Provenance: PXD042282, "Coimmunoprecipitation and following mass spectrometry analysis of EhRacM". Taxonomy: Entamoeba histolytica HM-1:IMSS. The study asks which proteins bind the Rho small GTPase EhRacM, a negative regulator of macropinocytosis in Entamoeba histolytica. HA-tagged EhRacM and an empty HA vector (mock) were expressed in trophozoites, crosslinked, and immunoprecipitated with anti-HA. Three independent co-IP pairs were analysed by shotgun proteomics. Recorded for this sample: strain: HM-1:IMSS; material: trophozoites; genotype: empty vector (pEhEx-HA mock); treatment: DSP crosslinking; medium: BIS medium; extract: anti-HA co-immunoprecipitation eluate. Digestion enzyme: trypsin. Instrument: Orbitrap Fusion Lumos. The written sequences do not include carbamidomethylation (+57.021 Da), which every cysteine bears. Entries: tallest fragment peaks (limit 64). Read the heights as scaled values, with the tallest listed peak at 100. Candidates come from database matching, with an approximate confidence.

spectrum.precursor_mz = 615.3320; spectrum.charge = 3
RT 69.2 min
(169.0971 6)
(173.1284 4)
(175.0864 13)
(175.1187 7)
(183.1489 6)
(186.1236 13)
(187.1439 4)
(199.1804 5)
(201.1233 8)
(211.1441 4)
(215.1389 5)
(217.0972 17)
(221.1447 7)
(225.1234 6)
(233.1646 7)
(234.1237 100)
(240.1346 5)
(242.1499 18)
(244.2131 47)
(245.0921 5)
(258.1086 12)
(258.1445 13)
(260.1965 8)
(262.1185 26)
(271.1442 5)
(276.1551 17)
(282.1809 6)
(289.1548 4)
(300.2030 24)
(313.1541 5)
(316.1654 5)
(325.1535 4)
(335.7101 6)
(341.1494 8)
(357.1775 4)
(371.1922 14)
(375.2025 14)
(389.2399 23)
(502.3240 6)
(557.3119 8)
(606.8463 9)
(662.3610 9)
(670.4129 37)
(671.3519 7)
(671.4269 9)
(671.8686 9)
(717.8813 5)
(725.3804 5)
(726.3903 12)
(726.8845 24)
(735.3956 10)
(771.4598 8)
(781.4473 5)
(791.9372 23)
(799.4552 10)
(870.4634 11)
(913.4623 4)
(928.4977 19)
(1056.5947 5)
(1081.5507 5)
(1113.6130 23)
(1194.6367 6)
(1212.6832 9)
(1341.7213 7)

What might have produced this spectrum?
NFLQEVGKEEPAILEK [0.99]

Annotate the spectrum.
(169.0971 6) int(PA)
(173.1284 4) unassigned
(175.0864 13) unassigned
(175.1187 7) unassigned
(183.1489 6) unassigned
(186.1236 13) int(GK)
(187.1439 4) unassigned
(199.1804 5) unassigned
(201.1233 8) unassigned
(211.1441 4) unassigned
(215.1389 5) unassigned
(217.0972 17) unassigned
(221.1447 7) unassigned
(225.1234 6) unassigned
(233.1646 7) unassigned
(234.1237 100) a2
(240.1346 5) unassigned
(242.1499 18) int(LQ)
(244.2131 47) unassigned
(245.0921 5) b2-NH3
(258.1086 12) int(QE)
(258.1445 13) y2-H2O
(260.1965 8) unassigned
(262.1185 26) b2
(271.1442 5) unassigned
(276.1551 17) y2
(282.1809 6) int(PAI)
(289.1548 4) unassigned
(300.2030 24) unassigned
(313.1541 5) unassigned
(316.1654 5) unassigned
(325.1535 4) unassigned
(335.7101 6) y6++
(341.1494 8) unassigned
(357.1775 4) int(QEV)
(371.1922 14) int(LQE)
(375.2025 14) b3
(389.2399 23) y3
(502.3240 6) y4
(557.3119 8) y10++
(606.8463 9) y11++
(662.3610 9) y12-H2O++
(670.4129 37) y6
(671.3519 7) unassigned
(671.4269 9) unassigned
(671.8686 9) unassigned
(717.8813 5) unassigned
(725.3804 5) unassigned
(726.3903 12) y13-H2O++
(726.8845 24) y13-NH3++
(735.3956 10) y13++
(771.4598 8) unassigned
(781.4473 5) y7-H2O
(791.9372 23) y14++
(799.4552 10) y7
(870.4634 11) unassigned
(913.4623 4) unassigned
(928.4977 19) y8
(1056.5947 5) y9
(1081.5507 5) unassigned
(1113.6130 23) y10
(1194.6367 6) unassigned
(1212.6832 9) y11
(1341.7213 7) y12

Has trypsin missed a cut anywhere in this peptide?
1, on the C-terminal side of K8.

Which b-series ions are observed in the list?
b2 and b3.

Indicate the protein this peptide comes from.
5'-3' exoribonuclease (EHI_133330, C4MB40), residues 397 to 412 (not unique: other genes encoding it, 1).

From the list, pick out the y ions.
y2, y3, y4, y6, y7, y8, y9, y10, y11, y12, y13 and y14.